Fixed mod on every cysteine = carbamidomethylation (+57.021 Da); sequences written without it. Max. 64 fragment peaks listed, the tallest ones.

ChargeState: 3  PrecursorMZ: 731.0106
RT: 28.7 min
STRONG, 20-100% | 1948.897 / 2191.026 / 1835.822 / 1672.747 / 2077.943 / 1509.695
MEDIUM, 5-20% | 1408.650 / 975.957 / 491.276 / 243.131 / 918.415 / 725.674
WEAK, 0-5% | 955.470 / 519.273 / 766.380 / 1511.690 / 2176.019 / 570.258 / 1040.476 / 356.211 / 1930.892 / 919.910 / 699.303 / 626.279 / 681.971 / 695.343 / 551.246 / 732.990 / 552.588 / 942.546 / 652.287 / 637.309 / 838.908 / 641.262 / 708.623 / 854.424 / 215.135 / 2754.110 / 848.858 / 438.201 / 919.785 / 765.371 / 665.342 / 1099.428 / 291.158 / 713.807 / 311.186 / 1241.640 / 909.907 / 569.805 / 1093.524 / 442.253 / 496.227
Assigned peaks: {"a2": 215.135, "b2": 243.131, "b3": 356.211, "b4": 519.273, "b6-H2O": 765.371, "y8": 854.424, "y16-NH3 2+": 909.907, "y16 2+": 918.415, "y9": 955.470, "y13": 1408.650, "y14": 1509.695, "y15": 1672.747, "y16": 1835.822, "y17-H2O": 1930.892, "y17": 1948.897, "y18": 2077.943, "prec": 2191.026}
Peptide call: IEIYYTGVCHTDAYTLSGK
ID confidence: 0.90
Next best: none in contention
Formula: C98H147N23O32S; Matched intensity: 82%; Backbone bonds with an ion: 8 of 18; Taxon: Periconia digitata

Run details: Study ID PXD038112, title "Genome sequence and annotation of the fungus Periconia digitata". In terms of species, the sample is from Periconia digitata. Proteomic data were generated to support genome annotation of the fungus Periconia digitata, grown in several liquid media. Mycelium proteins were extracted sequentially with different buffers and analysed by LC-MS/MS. Sample details: strain: Y3 (CNCM I-4278); material: mycelium. The digestion used trypsin. The experiment used timsTOF Pro as its mass spectrometer.